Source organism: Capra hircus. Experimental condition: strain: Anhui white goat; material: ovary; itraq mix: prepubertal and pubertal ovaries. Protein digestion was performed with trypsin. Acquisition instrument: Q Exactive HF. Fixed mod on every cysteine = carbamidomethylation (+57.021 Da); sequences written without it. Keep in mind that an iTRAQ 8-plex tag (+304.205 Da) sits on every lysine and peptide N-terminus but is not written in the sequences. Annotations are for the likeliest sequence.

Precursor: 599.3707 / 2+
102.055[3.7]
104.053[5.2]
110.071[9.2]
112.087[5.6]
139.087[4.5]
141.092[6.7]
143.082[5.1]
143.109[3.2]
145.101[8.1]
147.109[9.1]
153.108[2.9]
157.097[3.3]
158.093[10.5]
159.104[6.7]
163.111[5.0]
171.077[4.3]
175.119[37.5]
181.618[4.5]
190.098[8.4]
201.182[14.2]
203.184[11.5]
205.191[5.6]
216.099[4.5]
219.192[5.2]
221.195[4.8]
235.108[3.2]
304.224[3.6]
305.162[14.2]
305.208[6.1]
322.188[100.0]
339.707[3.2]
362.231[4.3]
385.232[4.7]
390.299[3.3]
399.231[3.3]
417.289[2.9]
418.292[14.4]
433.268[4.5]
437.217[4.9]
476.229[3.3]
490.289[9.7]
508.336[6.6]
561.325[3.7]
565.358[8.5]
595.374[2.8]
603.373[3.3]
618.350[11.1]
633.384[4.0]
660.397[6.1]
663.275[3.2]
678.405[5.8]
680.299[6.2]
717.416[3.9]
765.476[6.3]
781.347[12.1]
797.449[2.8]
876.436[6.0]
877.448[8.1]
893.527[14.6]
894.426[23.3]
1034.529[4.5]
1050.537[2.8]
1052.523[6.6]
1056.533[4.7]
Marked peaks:
y1 +R 175.119
y5 595.374
y7 +GI 765.476
b1 +Q 433.268
b2 +G 490.289
b3 +I 603.373
b4 +G 660.397
b5 +H 797.449
b5++ 399.231
y1-NH3 158.093
b6-NH3 893.527
H immonium 110.071
R-NH3 immonium 112.087
Proposed peptides:
* QGIGHLLR - very likely, 95%
Modifications: only the fixed ones; Calculated mass: 1196.7296 Da; Precursor error: -2.3 ppm; Explained intensity: 22%; Backbone bonds with an ion: 6 of 7; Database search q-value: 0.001
Likely co-fragmented peptide: LTNEDFR, 2+, precursor 599.82. Ions: y2 322.188, b3 633.384, y5 680.299, y6 781.347, b5 877.448